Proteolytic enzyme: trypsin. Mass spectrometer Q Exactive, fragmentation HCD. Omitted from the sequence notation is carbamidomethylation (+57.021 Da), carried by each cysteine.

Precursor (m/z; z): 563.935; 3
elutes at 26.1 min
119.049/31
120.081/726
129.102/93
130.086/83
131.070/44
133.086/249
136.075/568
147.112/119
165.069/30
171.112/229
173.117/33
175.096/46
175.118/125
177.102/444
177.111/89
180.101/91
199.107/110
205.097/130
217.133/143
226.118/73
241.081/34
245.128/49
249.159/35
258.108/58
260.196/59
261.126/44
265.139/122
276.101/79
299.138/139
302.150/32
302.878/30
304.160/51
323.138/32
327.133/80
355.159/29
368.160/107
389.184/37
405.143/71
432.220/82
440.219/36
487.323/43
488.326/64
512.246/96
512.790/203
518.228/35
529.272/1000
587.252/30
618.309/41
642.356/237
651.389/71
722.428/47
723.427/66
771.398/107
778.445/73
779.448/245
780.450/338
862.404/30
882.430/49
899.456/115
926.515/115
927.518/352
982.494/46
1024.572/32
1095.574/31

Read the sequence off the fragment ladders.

The uncharged mass of the precursor at m/z 563.935 (3+) is 1688.783 Da.

Take water plus a proton (19.018) as the start and read the y series from the C-terminus:
y1 175.118: +156.100 = R
y2 304.160: +129.042 = E
y3 432.220: +128.060 = Q
y4 529.272: +97.052 = P
y5 642.356: +113.084 = L/I
y6 771.398: +129.042 = E
y7 899.456: +128.058 = Q
MH+ exceeds the last y ion by 790.33, corresponding to unidentified residues

The b series is read from the N-terminus and starts from a proton (1.007):
b2 205.097: +204.090 = a gap that fits F + G (order open)
b3 368.160: +163.063 = Y

Joining the ladders at b 368.160 and y 899.456: 423.18 = unidentified residues

From these steps alone: [204.090]Y[423.18]QELPQER. Each L may be isoleucine.

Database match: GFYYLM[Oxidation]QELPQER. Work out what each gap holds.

The gap of 204.090 is GF, calculated 204.090.
The gap of 423.18 is YLM[Oxidation], calculated 423.183.
Its calculated mass is 1688.787 Da, and the precursor gives 1688.783.

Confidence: 0.99
Assignments: 175.118 y1+, 304.160 y2+, 432.220 y3+, 529.272 y4+, 265.139 y4++, 642.356 y5+, 771.398 y6+, 899.456 y7+, 205.097 b2+, 368.160 b3+, 512.246 y4-NH3+, 882.430 y7-NH3+, 982.494 y8-CH4SO+, 1095.574 y9-CH4SO+, 177.102 a2+, 226.118 internal-PQ, 258.108 internal-QE, 261.126 internal-LM[Oxidation], 276.101 internal-M[Oxidation]Q, 299.138 internal-YY-CO, 327.133 internal-YY, 355.159 internal-PQE, 389.184 internal-LM[Oxidation]Q, 405.143 internal-M[Oxidation]QE, 440.219 internal-YYL, 518.228 internal-LM[Oxidation]QE, 587.252 internal-YYLM[Oxidation], 120.081 imm(F), 136.075 imm(Y)